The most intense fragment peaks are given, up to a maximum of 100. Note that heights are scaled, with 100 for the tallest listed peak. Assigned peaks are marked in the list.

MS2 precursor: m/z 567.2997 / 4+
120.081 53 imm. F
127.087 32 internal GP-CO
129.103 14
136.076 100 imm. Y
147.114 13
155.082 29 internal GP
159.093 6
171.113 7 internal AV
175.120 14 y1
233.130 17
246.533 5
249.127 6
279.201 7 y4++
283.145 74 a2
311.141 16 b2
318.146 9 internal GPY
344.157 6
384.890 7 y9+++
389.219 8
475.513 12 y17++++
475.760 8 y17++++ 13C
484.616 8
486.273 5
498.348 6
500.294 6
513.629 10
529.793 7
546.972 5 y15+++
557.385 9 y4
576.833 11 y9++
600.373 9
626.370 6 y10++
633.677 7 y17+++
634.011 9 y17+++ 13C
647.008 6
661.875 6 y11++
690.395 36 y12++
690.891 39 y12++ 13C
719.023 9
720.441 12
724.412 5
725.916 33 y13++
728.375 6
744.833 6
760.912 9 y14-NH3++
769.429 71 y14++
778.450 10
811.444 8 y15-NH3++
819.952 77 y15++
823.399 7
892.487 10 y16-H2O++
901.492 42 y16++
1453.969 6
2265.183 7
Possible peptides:
#1 YFGPYTSAGAVHETLDLLRR (confidence 0.99)
Mass error: +6.8 ppm
Cleavages seen: 12 of 19
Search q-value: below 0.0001
Neutral mass: 2265.170 Da

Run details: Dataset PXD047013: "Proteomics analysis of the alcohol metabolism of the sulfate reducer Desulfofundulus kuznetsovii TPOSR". This one is from Desulfofundulus sp. TPOSR. Sample details: strain: TPOSR (DSM 110707); genome: GCF_011393055.1; material: cells; treatment: lactate (20 mM) as electron donor; time: mid-exponential phase. Protease used: trypsin. Run on Orbitrap Exploris 480, fragmented with HCD.